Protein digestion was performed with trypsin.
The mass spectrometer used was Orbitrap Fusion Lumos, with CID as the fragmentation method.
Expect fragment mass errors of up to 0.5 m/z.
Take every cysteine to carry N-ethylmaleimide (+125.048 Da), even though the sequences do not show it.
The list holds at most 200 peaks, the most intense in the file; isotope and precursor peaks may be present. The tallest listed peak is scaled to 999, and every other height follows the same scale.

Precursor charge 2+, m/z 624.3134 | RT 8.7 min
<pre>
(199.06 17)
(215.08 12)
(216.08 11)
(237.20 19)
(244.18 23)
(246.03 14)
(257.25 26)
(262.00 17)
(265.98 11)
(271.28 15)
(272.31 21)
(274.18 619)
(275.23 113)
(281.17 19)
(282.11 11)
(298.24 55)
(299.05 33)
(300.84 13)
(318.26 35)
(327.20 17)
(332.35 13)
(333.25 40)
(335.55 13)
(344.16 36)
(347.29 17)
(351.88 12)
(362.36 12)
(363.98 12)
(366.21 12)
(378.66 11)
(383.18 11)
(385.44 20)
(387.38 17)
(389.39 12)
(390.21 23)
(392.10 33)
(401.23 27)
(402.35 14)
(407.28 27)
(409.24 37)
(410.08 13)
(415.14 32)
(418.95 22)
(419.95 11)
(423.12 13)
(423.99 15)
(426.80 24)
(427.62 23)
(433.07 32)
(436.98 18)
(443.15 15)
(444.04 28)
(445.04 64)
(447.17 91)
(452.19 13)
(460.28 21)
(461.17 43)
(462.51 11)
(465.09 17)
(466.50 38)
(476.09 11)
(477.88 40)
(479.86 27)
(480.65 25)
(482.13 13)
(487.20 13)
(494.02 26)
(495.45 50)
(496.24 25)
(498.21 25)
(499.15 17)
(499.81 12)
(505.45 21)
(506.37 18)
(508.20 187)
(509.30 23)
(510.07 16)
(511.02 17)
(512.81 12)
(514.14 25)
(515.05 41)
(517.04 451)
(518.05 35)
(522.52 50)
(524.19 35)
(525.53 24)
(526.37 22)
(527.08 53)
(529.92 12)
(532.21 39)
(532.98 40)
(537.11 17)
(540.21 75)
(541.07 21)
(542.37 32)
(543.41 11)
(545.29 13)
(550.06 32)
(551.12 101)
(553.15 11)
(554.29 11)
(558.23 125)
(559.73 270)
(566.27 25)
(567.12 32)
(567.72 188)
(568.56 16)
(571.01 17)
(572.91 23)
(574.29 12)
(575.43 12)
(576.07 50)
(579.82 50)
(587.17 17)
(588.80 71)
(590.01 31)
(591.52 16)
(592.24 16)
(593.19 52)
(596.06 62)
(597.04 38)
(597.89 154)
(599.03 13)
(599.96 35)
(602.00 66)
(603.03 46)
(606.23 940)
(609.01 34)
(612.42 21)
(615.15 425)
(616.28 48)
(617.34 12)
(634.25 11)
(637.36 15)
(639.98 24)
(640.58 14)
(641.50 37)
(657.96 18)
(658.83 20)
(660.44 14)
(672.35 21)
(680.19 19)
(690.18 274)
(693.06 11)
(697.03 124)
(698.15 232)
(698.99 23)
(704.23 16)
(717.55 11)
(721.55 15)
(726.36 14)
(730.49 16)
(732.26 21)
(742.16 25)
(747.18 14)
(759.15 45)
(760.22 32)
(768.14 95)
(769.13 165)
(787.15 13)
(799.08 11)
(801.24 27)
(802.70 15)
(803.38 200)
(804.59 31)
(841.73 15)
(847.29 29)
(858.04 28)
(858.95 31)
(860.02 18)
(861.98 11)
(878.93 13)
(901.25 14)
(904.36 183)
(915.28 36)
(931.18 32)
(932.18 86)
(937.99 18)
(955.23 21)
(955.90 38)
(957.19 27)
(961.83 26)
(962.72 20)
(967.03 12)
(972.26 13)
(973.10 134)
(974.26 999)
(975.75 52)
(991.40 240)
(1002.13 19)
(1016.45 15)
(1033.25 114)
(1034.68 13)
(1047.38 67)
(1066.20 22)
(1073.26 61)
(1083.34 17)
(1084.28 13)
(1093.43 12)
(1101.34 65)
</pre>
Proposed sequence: AGQSTINENSVK (very high)
Modifications: none
Share of listed intensity explained: 17%
Bond coverage: 6 of 11
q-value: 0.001
Precursor neutral mass: 1246.612 Da
Peaks accounted for: 447.17: y4, 690.18: y6, 803.38: y7, 904.36: y8, 991.40: y9, 344.16: b4, 445.04: b5, 558.23: b6, 801.24: b8, 915.28: b9, 540.21: b6-H2O, 615.15: prec-H2O++, 541.07: b6-H2O isotope